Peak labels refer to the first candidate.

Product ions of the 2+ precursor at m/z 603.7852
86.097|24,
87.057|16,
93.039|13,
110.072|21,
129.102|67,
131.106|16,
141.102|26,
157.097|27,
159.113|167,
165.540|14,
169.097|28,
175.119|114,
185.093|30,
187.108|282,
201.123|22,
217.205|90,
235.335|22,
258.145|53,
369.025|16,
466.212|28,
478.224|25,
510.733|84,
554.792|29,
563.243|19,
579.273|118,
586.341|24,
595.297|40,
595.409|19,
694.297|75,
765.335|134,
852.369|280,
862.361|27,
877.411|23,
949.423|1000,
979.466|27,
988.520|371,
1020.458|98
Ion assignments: y1 (175.119) | y4 (478.224) | y5 (579.273) | y6 (694.297) | y7 (765.335) | y8 (852.369) | y9 (949.423) | y10 (1020.458) | y10++ (510.733) | b2 (187.108) | b3 (258.145) | y9-H2O++ (466.212) | b2-H2O (169.097) | a2 (159.113) | internal PS-CO (157.097) | internal PS (185.093)
Best candidate: SVAPSADTSSER - high, 99%
Modified residues: none | Molecular formula: C47H79N15O22 | Precursor error: +2.8 ppm | Explained intensity: 73% | Bonds covered: 8 of 11 | Protein: FH1/FH2 domain-containing protein 1 (FHOD1, Q9Y613) | Residues: 425-436 | Stretches of unproven order: S1-V2, S9-E11

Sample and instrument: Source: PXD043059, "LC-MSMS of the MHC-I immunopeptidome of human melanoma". The sample derives from Homo sapiens. Conditions of this sample: extract: MHC class I immunoprecipitated peptides. Take into account that no protease digestion was applied to these peptides. Spectra from orbitrap.